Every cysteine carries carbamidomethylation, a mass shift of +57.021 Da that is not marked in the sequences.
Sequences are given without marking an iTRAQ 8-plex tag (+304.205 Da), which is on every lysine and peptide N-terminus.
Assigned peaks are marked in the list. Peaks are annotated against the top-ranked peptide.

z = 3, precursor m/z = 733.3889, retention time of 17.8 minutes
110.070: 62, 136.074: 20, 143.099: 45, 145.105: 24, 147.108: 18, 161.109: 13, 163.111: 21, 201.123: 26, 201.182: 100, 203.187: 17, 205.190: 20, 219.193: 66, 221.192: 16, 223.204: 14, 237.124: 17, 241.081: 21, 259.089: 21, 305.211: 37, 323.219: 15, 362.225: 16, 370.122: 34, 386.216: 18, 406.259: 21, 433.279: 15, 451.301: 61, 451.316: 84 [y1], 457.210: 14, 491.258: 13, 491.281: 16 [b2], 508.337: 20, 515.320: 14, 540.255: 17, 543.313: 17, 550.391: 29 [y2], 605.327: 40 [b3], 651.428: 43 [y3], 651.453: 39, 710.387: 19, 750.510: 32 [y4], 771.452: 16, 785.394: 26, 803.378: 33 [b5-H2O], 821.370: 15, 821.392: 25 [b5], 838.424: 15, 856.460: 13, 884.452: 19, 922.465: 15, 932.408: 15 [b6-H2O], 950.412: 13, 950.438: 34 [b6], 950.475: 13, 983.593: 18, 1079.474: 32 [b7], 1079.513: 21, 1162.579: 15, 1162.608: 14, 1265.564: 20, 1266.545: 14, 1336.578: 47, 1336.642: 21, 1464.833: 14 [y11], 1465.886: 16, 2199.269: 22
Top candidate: GENESEEQGAIVTVK [secure]
Molecular formula: C79[13C]14H156N24[15N]2O34
Matched intensity: 24%
Order taken from the database: G1-E2, Q8-I11

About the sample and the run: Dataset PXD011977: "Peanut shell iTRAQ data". The sample was taken from Arachis hypogaea. The sample: run type: fraction series; material: shell; extract: high-pH reversed-phase peptide fraction; itraq channels: mixed treatment conditions. enzyme=trypsin. For these measurements the instrument was TripleTOF 5600.